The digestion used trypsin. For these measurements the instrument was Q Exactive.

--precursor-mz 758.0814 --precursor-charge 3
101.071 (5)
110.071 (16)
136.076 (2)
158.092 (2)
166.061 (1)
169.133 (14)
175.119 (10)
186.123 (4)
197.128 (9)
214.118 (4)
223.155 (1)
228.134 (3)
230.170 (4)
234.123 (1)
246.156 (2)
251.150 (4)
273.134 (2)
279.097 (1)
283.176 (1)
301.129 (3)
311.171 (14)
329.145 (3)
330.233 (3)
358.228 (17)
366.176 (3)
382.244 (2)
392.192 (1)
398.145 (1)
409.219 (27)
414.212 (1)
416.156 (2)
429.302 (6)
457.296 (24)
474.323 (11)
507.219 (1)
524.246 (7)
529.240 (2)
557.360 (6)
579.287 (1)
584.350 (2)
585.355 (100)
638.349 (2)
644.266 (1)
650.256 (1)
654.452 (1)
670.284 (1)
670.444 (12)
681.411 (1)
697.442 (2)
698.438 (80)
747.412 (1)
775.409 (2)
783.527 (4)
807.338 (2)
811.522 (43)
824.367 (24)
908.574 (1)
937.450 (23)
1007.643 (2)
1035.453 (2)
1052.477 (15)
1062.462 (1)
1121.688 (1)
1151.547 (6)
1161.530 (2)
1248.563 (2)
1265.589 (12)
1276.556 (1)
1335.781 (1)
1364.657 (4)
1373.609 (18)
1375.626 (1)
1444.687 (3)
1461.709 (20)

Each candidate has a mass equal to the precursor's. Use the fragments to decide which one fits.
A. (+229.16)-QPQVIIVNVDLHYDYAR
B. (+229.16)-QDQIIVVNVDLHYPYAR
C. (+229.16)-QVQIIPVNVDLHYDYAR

(+229.16)-QVQIIPVNVDLHYDYAR, candidate C. Compare the matched b and y ions: 15 for A, 4 for B and 20 for C.

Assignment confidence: confident, 99%
Matched peaks: 101.071 -> imm. Q; 110.071 -> imm. H; 136.076 -> imm. Y; 158.092 -> y_1-NH3; 169.133 -> int. PV-CO; 175.119 -> y_1; 186.123 -> int. VN-CO; 197.128 -> int. PV; 214.118 -> int. VN; 223.155 -> int. LH-CO; 228.134 -> int. VQ; 230.170 -> cleaved tag; 246.156 -> y_2; 251.150 -> int. LH; 273.134 -> int. HY-CO; 279.097 -> int. YD; 301.129 -> int. HY; 311.171 -> int. PVN; 329.145 -> int. NVD; 330.233 -> a_1; 358.228 -> b_1; 366.176 -> int. DLH; 392.192 -> y_3-NH3; 409.219 -> y_3; 414.212 -> int. LHY; 416.156 -> int. HYD; 429.302 -> a_2; 457.296 -> b_2; 507.219 -> y_4-NH3; 524.246 -> y_4; 529.240 -> int. DLHY; 557.360 -> a_3; 585.355 -> b_3; 638.349 -> int. PVNVDL; 670.284 -> y_5-NH3; 670.444 -> a_4; 681.411 -> b_4-NH3; 698.438 -> b_4; 783.527 -> a_5; 807.338 -> y_6-NH3; 811.522 -> b_5; 824.367 -> y_6; 908.574 -> b_6; 937.450 -> y_7; 1007.643 -> b_7; 1035.453 -> y_8-NH3; 1052.477 -> y_8; 1121.688 -> b_8; 1151.547 -> y_9; 1248.563 -> y_10-NH3; 1265.589 -> y_10; 1335.781 -> b_10; 1364.657 -> y_11; 1444.687 -> y_12-NH3; 1461.709 -> y_12